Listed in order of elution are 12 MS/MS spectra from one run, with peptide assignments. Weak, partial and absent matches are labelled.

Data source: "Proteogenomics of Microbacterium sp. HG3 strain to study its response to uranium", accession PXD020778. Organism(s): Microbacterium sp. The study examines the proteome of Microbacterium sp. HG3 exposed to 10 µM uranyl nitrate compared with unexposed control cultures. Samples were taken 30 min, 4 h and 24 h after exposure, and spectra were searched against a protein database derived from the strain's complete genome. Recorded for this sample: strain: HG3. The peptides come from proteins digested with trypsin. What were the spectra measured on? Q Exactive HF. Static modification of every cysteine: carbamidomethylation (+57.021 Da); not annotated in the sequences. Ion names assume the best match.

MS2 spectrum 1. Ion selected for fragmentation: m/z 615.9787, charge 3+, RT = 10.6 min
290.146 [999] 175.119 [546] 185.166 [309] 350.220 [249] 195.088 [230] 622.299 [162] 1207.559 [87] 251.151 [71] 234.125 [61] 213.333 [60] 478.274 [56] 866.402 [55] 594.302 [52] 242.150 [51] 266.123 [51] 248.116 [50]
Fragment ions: y1 = 175.119; y2 = 290.146; b3 = 350.220; b5 = 478.274; y7-NH3 = 866.402; a2 = 185.166; internal-HG = 195.088; internal-LQ = 242.150; internal-LH = 251.151; internal-HGA = 266.123; internal-PQRPD = 594.302
Ranked matches:
- VLHGALQDEPQRPDDR [probable, 90%]
Cleavages seen: 4 of 15

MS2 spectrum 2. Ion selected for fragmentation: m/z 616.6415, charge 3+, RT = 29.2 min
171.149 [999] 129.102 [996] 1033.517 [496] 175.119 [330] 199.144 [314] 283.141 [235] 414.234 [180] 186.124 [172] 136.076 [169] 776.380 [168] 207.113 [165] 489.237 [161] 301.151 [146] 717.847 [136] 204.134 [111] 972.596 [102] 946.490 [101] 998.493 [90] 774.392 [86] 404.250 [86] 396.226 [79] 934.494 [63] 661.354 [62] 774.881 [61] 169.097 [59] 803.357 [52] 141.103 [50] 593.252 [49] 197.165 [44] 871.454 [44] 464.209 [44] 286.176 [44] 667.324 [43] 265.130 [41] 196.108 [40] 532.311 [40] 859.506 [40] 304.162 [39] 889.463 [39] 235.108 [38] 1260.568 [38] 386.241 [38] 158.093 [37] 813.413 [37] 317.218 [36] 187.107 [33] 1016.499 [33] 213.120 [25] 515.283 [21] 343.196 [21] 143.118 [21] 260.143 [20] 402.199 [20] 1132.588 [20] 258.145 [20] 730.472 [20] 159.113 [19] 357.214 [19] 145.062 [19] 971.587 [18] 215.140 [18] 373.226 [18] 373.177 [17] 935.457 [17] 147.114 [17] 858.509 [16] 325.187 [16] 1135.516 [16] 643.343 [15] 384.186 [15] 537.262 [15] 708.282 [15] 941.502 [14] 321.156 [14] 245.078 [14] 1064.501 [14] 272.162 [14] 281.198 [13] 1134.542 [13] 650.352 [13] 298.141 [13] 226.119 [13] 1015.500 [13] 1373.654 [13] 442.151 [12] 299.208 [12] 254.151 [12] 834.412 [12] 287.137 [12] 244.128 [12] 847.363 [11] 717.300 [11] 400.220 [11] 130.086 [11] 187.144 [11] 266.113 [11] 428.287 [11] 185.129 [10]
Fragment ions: y1 = 175.119; y4 = 464.209; y5 = 593.252; y6 = 708.282; y8++ = 489.237; y12++ = 667.324; y13++ = 717.847; y14++ = 774.392; b3 = 301.151; b4 = 414.234; b5 = 515.283; b5++ = 258.145; b7++ = 343.196; b9 = 871.454; y1-NH3 = 158.093; y7-NH3 = 847.363; b3-H2O = 283.141; b4-H2O = 396.226; a2 = 145.062; a4 = 386.241; internal-ITG-H2O = 254.151; internal-ITG = 272.162; internal-GKI = 299.208
Ranked matches:
- DGKITGIADIRDESSDR [secure, 99%]
Cleavages seen: 9 of 16; Protein match: DNA gyrase subunit A (gyrA, A0ACD4B600)

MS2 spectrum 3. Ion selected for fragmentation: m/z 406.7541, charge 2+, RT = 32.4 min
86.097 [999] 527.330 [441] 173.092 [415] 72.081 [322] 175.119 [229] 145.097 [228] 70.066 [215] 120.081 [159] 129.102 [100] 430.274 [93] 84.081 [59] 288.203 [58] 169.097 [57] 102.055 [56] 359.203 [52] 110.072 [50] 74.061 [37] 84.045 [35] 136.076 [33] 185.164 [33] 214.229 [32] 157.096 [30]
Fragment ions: y1 = 175.119; y4 = 430.274; y5 = 527.330; b2 = 173.092; a1 = 74.061; a2 = 145.097; internal-PA = 169.097; Imm-P = 70.066; Imm-L/I = 86.097
Ranked matches:
- TALPALAR [secure, 98%]
Cleavages seen: 4 of 7; Protein match: Glycosyl transferase (F6W70_12365, A0A4Y4B7L0)

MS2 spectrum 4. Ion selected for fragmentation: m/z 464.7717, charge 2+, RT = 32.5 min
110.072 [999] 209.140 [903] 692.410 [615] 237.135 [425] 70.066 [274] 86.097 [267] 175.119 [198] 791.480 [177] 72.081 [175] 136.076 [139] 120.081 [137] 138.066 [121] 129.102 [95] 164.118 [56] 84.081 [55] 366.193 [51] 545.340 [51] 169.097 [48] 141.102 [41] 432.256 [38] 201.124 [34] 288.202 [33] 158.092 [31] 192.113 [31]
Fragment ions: y1 = 175.119; y4 = 432.256; y5 = 545.340; y6 = 692.410; y7 = 791.480; b2 = 237.135; y1-NH3 = 158.092; b3-H2O = 366.193; a2 = 209.140; internal-LS = 201.124; Imm-V = 72.081; Imm-L/I = 86.097; Imm-H = 110.072; Imm-F = 120.081
Ranked matches:
- HVFLSIGR [secure, 99%]
Cleavages seen: 5 of 7

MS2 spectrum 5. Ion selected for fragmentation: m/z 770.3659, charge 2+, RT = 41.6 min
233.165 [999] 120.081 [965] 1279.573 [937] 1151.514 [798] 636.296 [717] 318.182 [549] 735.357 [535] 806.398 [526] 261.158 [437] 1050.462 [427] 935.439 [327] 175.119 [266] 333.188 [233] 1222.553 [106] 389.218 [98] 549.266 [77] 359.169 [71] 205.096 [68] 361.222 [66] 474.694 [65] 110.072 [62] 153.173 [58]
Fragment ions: y1 = 175.119; y3 = 333.188; y5 = 549.266; y6 = 636.296; y7 = 735.357; y8 = 806.398; y9 = 935.439; y10 = 1050.462; y11 = 1151.514; y12 = 1222.553; y13 = 1279.573; b2 = 261.158; b3 = 318.182; b4 = 389.218; a2 = 233.165; a4 = 361.222; internal-FG = 205.096; Imm-F = 120.081
Ranked matches:
- LFGATDEAVSTDSAR [secure, 99%]
Cleavages seen: 11 of 14

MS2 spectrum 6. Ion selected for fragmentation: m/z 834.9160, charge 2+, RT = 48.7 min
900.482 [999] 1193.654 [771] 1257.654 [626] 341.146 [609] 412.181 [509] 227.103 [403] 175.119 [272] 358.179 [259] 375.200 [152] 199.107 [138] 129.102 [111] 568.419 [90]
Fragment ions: y1 = 175.119; y3 = 375.200; y8 = 900.482; y11 = 1257.654; b2 = 227.103; b3 = 341.146; b4 = 412.181; y11-CH4SO = 1193.654; a2 = 199.107; internal-PLM(+15.99) = 358.179
Ranked matches:
- PENAPLM(+15.99)PVTIDAER [probable, 90%]
Cleavages seen: 6 of 14

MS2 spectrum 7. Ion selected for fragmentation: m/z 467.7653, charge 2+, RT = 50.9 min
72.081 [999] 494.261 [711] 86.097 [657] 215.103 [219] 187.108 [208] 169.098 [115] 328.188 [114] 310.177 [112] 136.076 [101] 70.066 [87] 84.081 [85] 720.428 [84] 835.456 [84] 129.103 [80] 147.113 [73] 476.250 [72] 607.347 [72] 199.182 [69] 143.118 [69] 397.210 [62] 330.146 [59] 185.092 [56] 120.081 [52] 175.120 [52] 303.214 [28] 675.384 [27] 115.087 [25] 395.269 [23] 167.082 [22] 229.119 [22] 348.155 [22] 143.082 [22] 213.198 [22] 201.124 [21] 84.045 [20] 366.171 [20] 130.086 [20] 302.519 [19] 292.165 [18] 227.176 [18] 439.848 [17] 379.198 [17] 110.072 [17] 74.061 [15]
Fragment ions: y1 = 147.113; y2 = 310.177; y3 = 397.210; y4 = 494.261; y5 = 607.347; y6 = 720.428; y7 = 835.456; b2 = 215.103; b3 = 328.188; y1-H2O = 129.103; y1-NH3 = 130.086; y2-H2O = 292.165; y3-H2O = 379.198; y4-H2O = 476.250; a2 = 187.108; internal-PS-H2O = 167.082; internal-PS = 185.092; internal-LI-CO = 199.182; internal-DL-CO = 201.124; internal-LI = 227.176; internal-DL = 229.119; internal-PSY-H2O = 330.146; internal-PSY = 348.155; Imm-P = 70.066; Imm-V = 72.081; Imm-K-NH3 = 84.081; Imm-L/I = 86.097; Imm-Y = 136.076
Ranked matches:
- VDLIPSYK [favoured, 70%]
- VDLLPSYK [outside chance, 30%]
I/L variants: identical fragment masses.

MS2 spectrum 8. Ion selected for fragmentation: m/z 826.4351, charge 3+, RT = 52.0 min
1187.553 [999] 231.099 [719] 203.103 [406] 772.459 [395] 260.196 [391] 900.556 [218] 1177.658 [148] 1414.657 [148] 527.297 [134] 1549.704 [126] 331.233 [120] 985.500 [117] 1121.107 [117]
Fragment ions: y2 = 260.196; y3 = 331.233; y7 = 772.459; y8 = 900.556; y11 = 1177.658; b2 = 231.099; b8 = 985.500; b10 = 1187.553; b13 = 1414.657; a2 = 203.103
Ranked matches:
- TELLERNESDLGGYKDVQVAIK [probable, 90%]
Cleavages seen: 9 of 21; Protein match: Peptide chain release factor 1 (prfA, A0ACD4B258)

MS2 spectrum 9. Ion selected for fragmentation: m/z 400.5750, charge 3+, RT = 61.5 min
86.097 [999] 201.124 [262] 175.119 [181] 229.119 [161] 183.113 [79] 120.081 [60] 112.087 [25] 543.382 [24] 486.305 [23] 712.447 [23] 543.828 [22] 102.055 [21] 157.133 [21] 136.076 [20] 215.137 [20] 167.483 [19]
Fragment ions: y1 = 175.119; y4 = 543.382; y8++ = 486.305; b2 = 229.119; y6-NH3 = 712.447; a2 = 201.124; Imm-L/I = 86.097; Imm-E = 102.055; Imm-R-NH3 = 112.087
Ranked matches:
- IDLESVLVRR [probable, 90%]
Cleavages seen: 3 of 9

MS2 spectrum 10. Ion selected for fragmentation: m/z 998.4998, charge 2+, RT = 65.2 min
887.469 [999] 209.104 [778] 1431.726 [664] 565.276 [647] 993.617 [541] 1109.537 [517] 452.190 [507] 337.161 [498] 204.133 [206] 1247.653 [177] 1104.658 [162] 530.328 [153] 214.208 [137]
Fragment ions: y2 = 204.133; y5 = 530.328; y8 = 887.469; y12 = 1247.653; y14 = 1431.726; b2 = 209.104; b3 = 337.161; b4 = 452.190; b5 = 565.276; b11 = 1109.537
Ranked matches:
- AHQDLPSGGFVPMENIVGK [probable, 90%]
Cleavages seen: 8 of 18

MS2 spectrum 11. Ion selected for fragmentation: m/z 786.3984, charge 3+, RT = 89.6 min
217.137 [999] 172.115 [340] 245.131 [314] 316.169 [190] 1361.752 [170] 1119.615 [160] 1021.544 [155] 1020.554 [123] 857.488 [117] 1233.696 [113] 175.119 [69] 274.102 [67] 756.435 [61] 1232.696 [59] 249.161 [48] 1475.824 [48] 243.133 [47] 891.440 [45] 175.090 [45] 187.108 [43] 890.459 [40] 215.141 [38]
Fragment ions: y7 = 756.435; y8 = 857.488; y9 = 1020.554; y10 = 1119.615; y11 = 1232.696; y12 = 1361.752; b2 = 245.131; b3 = 316.169; a2 = 217.137; internal-IE-CO = 215.141; internal-IE = 243.133; internal-SGE = 274.102
Ranked matches:
- MIAMSGEYIEIVYTGLRPGEK [probable, 90%]
Cleavages seen: 8 of 20

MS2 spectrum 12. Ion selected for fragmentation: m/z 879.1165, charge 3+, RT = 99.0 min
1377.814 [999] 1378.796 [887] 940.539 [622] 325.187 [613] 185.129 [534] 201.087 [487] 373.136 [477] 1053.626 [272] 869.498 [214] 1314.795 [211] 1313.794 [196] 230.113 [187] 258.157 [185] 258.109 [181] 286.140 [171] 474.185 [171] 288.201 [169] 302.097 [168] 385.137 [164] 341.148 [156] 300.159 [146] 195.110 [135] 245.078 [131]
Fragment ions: y2 = 288.201; y7 = 869.498; y8 = 940.539; y9 = 1053.626; y12 = 1377.814; b2 = 185.129; b3 = 300.159; internal-SAA = 230.113; internal-GEA = 258.109; internal-LDG = 286.140; internal-DGE = 302.097; internal-PVQ = 325.187; internal-DGEA = 373.136
Ranked matches:
- ALDGEAVDESAAEPVQLAALM(+15.99)HLLR [uncertain, 45%]
- ALDGEAVEESAGEPVQLAALM(+15.99)HLLR [uncertain, 40%]
Different peptides fit this precursor.